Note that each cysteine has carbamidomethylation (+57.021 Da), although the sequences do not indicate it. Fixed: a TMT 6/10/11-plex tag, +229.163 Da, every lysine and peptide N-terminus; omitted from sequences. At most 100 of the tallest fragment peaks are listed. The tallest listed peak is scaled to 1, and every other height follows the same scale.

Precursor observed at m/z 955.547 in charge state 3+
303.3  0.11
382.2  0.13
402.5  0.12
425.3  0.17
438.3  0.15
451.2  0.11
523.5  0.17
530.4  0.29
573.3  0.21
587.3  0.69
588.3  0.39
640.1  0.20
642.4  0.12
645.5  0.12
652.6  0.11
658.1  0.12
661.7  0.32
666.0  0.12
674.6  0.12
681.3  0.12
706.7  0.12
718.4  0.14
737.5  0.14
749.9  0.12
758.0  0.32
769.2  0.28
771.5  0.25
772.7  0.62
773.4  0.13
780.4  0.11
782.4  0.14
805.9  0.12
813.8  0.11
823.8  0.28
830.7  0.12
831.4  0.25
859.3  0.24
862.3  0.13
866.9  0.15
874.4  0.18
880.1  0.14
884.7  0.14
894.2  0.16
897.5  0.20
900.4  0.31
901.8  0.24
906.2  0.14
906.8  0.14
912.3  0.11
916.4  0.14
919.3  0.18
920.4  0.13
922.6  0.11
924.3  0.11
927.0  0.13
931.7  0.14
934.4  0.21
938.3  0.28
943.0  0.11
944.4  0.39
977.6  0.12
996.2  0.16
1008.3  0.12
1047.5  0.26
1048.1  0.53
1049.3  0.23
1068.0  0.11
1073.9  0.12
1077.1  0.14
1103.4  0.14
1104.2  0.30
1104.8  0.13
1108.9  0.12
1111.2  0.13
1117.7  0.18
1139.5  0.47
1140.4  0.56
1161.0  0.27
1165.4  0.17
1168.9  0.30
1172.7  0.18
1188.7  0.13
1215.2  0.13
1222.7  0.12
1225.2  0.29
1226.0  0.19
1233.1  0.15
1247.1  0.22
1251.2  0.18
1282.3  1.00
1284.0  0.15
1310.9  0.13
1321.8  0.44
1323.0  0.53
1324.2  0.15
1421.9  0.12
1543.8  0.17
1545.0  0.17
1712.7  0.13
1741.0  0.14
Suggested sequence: LAIQNDLM(ox)GTQLPVLQLLAGQVGAR
Estimated probability: 0.99
Cleavages seen: 8 of 24 | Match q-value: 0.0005 | Taxon: Paratrimastix pyriformis | Measured neutral mass: 2863.619 Da | Order not shown by the fragments: L1-T10, Q11-L12, P13-L15, Q16-L17, Q21-V22, G23-R25
What each peak is: y(6) at 587.3, b(12) 2+ at 772.7, b(19) 2+ at 1139.5, y(13) at 1321.8, y(13) 2+ at 661.7, b(18) 2+ at 1104.2, y(5) at 530.4, y(8) at 771.5, b(12) at 1543.8, y(9) or b(6) at 884.7, y(15) 2+ at 782.4, b(15) 2+ at 927.0, y(3) at 303.3

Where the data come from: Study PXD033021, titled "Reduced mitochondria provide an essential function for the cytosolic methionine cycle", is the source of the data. The origin of the sample is Paratrimastix pyriformis. Sample details: material: cells; tmt channels: differential centrifugation subcellular fractions (LOPIT). Protease: trypsin. MS2 spectra: CID, acquired on Orbitrap Fusion. Fragment masses are of low resolution, good to about 0.5 m/z.